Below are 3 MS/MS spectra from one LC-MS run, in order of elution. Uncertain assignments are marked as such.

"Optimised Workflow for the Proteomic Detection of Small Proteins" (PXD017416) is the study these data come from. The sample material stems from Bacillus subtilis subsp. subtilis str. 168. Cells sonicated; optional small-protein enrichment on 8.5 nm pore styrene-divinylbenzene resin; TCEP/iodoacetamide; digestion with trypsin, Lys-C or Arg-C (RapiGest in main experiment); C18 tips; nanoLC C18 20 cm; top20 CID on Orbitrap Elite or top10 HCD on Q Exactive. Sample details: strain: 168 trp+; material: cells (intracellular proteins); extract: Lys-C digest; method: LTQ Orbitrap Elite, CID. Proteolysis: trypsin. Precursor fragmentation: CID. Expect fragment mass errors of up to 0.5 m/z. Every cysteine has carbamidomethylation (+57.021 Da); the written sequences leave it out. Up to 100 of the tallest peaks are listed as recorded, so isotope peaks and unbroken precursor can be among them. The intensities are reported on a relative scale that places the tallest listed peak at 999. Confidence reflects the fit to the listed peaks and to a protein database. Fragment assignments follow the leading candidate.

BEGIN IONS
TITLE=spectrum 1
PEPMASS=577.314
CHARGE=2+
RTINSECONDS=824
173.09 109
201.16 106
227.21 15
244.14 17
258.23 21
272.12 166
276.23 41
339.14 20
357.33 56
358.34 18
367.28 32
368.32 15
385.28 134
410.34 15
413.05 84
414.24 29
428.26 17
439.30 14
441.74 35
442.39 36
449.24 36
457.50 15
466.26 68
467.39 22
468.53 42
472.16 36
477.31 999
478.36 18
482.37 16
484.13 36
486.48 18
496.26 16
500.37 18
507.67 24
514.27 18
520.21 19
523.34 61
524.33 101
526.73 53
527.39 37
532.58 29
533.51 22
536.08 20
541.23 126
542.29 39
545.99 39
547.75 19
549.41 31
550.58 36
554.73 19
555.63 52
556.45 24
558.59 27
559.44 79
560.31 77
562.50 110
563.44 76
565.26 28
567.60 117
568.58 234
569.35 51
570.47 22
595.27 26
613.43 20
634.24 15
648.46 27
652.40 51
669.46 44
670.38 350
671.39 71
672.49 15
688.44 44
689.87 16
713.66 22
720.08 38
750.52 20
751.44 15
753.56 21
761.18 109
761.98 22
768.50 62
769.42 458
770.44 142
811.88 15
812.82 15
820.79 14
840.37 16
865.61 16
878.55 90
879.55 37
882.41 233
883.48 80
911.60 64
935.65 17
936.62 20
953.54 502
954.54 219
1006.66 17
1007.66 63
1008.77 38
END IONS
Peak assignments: y2 +EK = 276.23; y3 +H = 413.05; y4 +Q = 541.23; y5 +Q[Deamidated] = 670.38; y6 +V = 769.42; y7 +L = 882.41; y7 2+ = 441.74; y8 +A = 953.54; y8 2+ = 477.31; b2 +TV = 201.16; b3 +A = 272.12; b4 +L = 385.28; b6 +VQ[Deamidated] = 613.43; b8 +QH = 878.55; b9 +E = 1007.66; y2-H2O = 258.23; y4-H2O = 523.34; y4-NH3 = 524.33; y5-H2O = 652.40; b4-H2O = 367.28; b5-H2O = 466.26; a2 = 173.09; a4 = 357.33; precursor-H2O 2+ = 568.58; y3 M+1 = 414.24; b5-H2O M+1 = 467.39; y4 M+1 = 542.29; y5 M+1 = 671.39; y6 M+1 = 770.44; b8 M+1 = 879.55; y7 M+1 = 883.48; y8 M+1 = 954.54; b9 M+1 = 1008.77
Assignment: TVALVQ[Deamidated]QHEK, 0.98
Protein's organism: Bacillus subtilis

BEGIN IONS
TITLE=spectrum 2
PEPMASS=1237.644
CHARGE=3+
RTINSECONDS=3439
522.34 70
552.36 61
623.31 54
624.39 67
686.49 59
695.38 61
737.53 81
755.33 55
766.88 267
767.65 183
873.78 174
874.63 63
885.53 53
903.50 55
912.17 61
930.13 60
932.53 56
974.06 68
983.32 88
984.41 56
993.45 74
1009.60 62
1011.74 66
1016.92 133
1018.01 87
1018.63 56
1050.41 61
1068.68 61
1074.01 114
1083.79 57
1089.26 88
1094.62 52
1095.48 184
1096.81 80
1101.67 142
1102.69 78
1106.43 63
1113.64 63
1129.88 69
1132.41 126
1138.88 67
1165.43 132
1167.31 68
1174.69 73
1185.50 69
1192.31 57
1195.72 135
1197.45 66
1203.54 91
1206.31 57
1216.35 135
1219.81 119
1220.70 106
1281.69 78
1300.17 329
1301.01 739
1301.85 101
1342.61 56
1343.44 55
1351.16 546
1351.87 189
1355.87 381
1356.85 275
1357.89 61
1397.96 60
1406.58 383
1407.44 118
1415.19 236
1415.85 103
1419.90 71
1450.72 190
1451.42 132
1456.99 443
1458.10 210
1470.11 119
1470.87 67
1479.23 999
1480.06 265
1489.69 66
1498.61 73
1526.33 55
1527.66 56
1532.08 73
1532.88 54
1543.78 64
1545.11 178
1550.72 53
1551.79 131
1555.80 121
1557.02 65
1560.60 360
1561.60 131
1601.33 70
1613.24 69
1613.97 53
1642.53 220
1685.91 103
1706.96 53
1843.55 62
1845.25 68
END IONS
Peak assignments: y4 = 522.34; y5 +T = 623.31; y13 2+ = 766.88; y19 2+ = 1074.01; y23 2+ = 1300.17; y24 2+ +T = 1351.16; y25 2+ +Q = 1415.19; y26 2+ +A = 1450.72; y28 2+ +YG = 1560.60; b6 = 755.33; b18 2+ = 983.32; b22 2+ = 1203.54; b28 2+ = 1545.11; y14-H2O = 1613.97; b9-H2O = 993.45; b10-NH3 = 1095.48; y27 2+ or b27-H2O 2+ = 1479.23
Assignment: VTVEYYGAQTPLNQLSSIN[Deamidated]VPEARMLVITPYDK, 0.35; VTVEYYGAQTPLNQ[Deamidated]LSSINVPEARMLVITPYDK, 0.25; VTVEYYGAQTPLN[Deamidated]QLSSINVPEARMLVITPYDK, 0.20
The doubt is over which residue is modified.
Protein's organism: Bacillus subtilis

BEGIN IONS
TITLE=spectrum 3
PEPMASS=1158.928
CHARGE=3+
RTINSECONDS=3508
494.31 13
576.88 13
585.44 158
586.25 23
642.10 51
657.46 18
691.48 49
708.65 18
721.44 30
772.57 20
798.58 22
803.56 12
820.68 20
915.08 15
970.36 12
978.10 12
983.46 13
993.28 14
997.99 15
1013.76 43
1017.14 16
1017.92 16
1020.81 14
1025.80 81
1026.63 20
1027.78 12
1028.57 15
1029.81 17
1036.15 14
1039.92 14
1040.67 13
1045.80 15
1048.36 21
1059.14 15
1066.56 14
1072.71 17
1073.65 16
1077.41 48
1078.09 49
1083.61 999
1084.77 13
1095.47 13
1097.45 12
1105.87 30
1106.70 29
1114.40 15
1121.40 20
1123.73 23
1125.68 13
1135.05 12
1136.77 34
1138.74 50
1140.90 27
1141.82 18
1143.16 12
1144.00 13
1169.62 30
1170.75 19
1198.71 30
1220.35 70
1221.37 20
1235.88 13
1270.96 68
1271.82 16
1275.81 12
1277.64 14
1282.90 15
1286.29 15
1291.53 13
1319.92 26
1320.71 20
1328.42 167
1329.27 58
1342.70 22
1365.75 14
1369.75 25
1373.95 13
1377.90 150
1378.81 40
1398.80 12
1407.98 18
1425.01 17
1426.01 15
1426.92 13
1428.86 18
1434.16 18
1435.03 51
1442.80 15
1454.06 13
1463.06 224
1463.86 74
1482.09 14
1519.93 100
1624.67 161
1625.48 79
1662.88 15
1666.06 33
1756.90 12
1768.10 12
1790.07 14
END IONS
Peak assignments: y7 = 772.57; y11 = 1169.62; y11 2+ = 585.44; y12 2+ +I = 642.10; y13 2+ +V = 691.48; y15 2+ +DV = 798.58; y19 2+ = 1025.80; y22 2+ +NCD = 1220.35; y23 2+ +T = 1270.96; y24 2+ +D = 1328.42; y25 2+ +V = 1377.90; y27 2+ +GI = 1463.06; y30 2+ +PII = 1624.67; b7 = 721.44; b8 +V = 820.68; y11 M+1 = 1170.75
Assignment: NIPIIGIVDTNCDPDEIDVVIPANDDAIRAVK, 0.99
Protein's organism: Bacillus subtilis | Peptide ends: one end was not made by the enzyme